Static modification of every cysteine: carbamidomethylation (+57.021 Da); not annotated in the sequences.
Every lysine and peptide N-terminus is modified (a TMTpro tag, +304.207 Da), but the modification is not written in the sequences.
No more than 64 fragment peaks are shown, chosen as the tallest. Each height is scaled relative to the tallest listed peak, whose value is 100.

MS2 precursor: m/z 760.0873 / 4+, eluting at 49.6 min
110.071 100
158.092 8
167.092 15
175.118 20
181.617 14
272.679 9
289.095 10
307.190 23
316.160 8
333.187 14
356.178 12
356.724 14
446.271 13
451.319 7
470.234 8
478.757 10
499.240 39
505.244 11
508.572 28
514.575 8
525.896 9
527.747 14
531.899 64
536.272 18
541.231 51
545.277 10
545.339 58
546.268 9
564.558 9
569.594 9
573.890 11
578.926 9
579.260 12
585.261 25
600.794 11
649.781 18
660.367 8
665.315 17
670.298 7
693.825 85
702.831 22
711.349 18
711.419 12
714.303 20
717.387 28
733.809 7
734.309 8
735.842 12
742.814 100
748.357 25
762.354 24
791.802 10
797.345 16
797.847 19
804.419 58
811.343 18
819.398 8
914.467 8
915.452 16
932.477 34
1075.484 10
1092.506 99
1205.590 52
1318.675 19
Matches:
1. T[Phospho]RS[Phospho]VEDDEEGHLICQSGDVLSAR (99%)
Modified residues: phosphorylation on T1 and phosphorylation on S3; Monoisotopic mass: 3036.3222 Da; Precursor error: -0.7 ppm; Intensity explained: 56%; Bonds covered: 12 of 22; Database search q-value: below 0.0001; Protein: Dual specificity protein kinase CLK1 (CLK1, P49759)
Peak annotations: 110.071 Imm-H, 742.814 b10-H3PO4^2, 1092.506 y10, 804.419 y8, 545.339 y5, 1205.590 y11, 932.477 y9, 717.387 y7, 585.261 b7-H3PO4^2, 714.303 b9-H3PO4^2, 175.118 y1, 1318.675 y12, 649.781 b8-H3PO4^2, 711.349 b3-H3PO4, 811.343 b11-H3PO4^2, 915.452 y9-NH3, 527.747 b6-H3PO4^2, 333.187 y3, 446.271 y4, 356.178 b3-H3PO4^2, 573.890 b11^3, 1075.484 y10-NH3, 289.095 internal CQ, 791.802 b10^2, 272.679 b2-H3PO4^2, 316.160 y3-NH3, 158.092 y1-NH3, 660.367 y6, 914.467 y9-H2O, 470.234 b5-H3PO4^2

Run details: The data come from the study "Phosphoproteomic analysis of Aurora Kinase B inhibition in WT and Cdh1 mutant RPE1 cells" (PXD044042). Source species: Homo sapiens. Urea lysis, reduction/alkylation, LysC/trypsin digestion, TMT16 labelling, pooling, Fe-NTA phosphopeptide enrichment, StageTip desalting; hrMS2 on Orbitrap Eclipse (flow-through fractionated by basic reverse phase for RTS-SPS-MS3). The sample: strain: RPE1; material: cells; tmt mix: wild type and Cdh1 mutant, barasertib and untreated. Protease: trypsin. These are HCD spectra acquired on Orbitrap Eclipse.